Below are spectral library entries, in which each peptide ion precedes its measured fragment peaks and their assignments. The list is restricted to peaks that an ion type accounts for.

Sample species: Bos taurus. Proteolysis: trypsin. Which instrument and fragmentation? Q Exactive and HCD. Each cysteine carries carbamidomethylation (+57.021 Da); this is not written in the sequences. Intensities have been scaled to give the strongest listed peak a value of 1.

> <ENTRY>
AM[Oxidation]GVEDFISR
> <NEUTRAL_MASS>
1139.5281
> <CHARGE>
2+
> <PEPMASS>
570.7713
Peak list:
155.082 / 0.165 "b2-64" | 175.119 / 0.136 "y1" | 212.103 / 0.056 "b3-64" | 219.080 / 0.268 "b2" | 262.152 / 0.110 "y2"
276.101 / 0.116 "b3" | 311.174 / 0.034 "b4-64" | 347.175 / 0.118 "a4" | 375.174 / 0.030 "b4" | 375.234 / 0.048 "y3"
503.252 / 0.059 "y9-64^2" | 522.305 / 0.196 "y4" | 535.254 / 0.057 "y9^2" | 538.774 / 0.152 "prec-64^2" | 637.332 / 0.205 "y5"
748.357 / 0.040 "y6-18" | 749.347 / 0.039 "y6-17" | 766.374 / 0.493 "y6" | 865.437 / 0.110 "y7" | 904.448 / 0.028 "y8-18"
922.464 / 1.000 "y8"
Chance of being right: 0.99

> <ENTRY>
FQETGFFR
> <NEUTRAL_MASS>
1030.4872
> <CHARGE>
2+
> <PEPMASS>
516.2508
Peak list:
158.093 / 0.059 "y1-17" | 175.119 / 0.268 "y1" | 259.110 / 0.082 "b2-17" | 276.134 / 0.268 "b2" | 322.186 / 0.065 "y2"
433.709 / 0.164 "y7-18^2" | 526.279 / 0.219 "y4" | 609.317 / 0.058 "y5-18" | 627.326 / 0.373 "y5" | 738.359 / 0.102 "y6-18"
756.367 / 1.000 "y6" | 867.393 / 0.245 "y7-17" | 884.429 / 0.063 "y7" | 885.425 / 0.065 "y7+i"
Chance of being right: 0.99

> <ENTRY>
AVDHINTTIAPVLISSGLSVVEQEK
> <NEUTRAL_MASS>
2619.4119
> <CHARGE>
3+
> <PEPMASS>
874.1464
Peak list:
147.113 / 0.166 "y1" | 169.098 / 0.071 "int AP" | 169.134 / 0.221 "int PV-28" | 173.129 / 0.086 "int IS-28" | 187.109 / 0.064 "int SV"
197.128 / 0.291 "int PV" | 199.181 / 0.089 "int LI-28" | 201.123 / 0.104 "int IS" | 215.139 / 0.068 "int TI" | 227.177 / 0.056 "int LI"
228.134 / 0.063 "int IN" | 258.146 / 0.085 "a3" | 268.166 / 0.116 "int APV" | 276.157 / 0.064 "y2" | 310.212 / 0.282 "int PVL"
357.176 / 0.065 "int VEQ" | 381.251 / 0.057 "int IAPV" | 386.204 / 0.101 "y3-18" | 387.191 / 0.083 "y3-17" | 404.216 / 0.095 "y3"
423.297 / 0.086 "int PVLI" | 474.250 / 0.065 "b9-18^2" | 483.257 / 0.094 "b9^2" | 510.266 / 0.059 "b10-17^2" | 515.249 / 0.106 "y4-18"
518.777 / 0.208 "b10^2" | 533.258 / 0.363 "y4" | 536.280 / 0.085 "b5" | 558.295 / 0.081 "b11-18^2" | 567.303 / 0.316 "b11^2"
607.833 / 0.107 "b12-18^2" | 616.832 / 0.312 "b12^2" | 632.325 / 0.358 "y5" | 650.327 / 0.058 "b6" | 673.379 / 0.313 "b13^2"
729.916 / 0.066 "b14^2" | 731.397 / 0.207 "y6" | 751.379 / 0.085 "b7" | 773.439 / 0.079 "b15^2" | 818.427 / 0.485 "y7"
834.412 / 0.122 "b8-18" | 836.454 / 0.067 "b17-18^2" | 852.427 / 0.175 "b8" | 931.505 / 0.207 "y8" | 947.494 / 0.200 "b9-18"
965.505 / 0.382 "b9" | 988.531 / 0.617 "y9" | 1019.503 / 0.054 "b10-17" | 1036.543 / 1.000 "b10" | 1075.563 / 0.445 "y10"
1162.598 / 0.669 "y11" | 1232.667 / 0.363 "b12" | 1275.679 / 0.287 "y12" | 1345.761 / 0.216 "b13" | 1388.755 / 0.102 "y13"
1458.837 / 0.060 "b14"
Chance of being right: 0.99